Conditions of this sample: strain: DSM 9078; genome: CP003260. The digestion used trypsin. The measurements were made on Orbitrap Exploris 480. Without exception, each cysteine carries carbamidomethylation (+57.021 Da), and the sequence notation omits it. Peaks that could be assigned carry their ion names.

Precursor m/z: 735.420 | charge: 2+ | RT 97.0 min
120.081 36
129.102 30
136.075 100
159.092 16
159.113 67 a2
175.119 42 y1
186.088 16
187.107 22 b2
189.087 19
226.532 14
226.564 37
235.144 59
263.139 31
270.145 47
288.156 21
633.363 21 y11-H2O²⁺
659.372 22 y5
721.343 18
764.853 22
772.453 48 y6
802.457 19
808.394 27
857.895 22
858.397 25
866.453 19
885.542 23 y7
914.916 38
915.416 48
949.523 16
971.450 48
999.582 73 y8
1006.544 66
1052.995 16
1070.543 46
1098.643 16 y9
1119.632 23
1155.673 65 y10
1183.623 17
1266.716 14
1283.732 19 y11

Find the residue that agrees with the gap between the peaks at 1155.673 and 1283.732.
The gap equals 128.059 and corresponds to glutamine (Q), which has a residue mass of 128.059.

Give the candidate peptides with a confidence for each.
1. SVQGVNIIELLER, near certain, 99%
Looks chimeric with: TSVIGFFNVIAM(ox)R/2 at m/z 735.89, with b2 189.087, b3 288.156, y7 866.453, y9 1070.543, y10 1183.623